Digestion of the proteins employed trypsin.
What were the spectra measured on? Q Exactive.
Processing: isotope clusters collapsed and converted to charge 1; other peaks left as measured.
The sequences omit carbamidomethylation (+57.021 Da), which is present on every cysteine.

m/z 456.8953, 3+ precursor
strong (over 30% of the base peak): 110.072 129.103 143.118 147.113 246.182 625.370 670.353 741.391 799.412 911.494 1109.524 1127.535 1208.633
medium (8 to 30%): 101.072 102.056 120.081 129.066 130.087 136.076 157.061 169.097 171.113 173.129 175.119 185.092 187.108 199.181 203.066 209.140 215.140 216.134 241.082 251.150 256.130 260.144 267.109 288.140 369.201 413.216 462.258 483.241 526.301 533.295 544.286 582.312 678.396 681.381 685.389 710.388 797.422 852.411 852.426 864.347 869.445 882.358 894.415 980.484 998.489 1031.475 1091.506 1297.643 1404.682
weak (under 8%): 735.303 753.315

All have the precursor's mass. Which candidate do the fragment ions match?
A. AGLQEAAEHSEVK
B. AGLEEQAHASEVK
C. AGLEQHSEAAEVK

B - AGLEEQAHASEVK. Matching b and y ions: 6 for A, 11 for B and 6 for C.

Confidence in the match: 0.99
Peak labels: a2 101.072; imm. E 102.056; imm. H 110.072; b2 129.066; y1-H2O 129.103; y1-NH3 130.087; y1 147.113; y2 246.182; y4 462.258; y5 533.295; y6 670.353; y7 741.391; y8-NH3 852.426; y8 869.445; y9-H2O 980.484; y9 998.489; y10-H2O 1109.524; y10 1127.535; y12 1297.643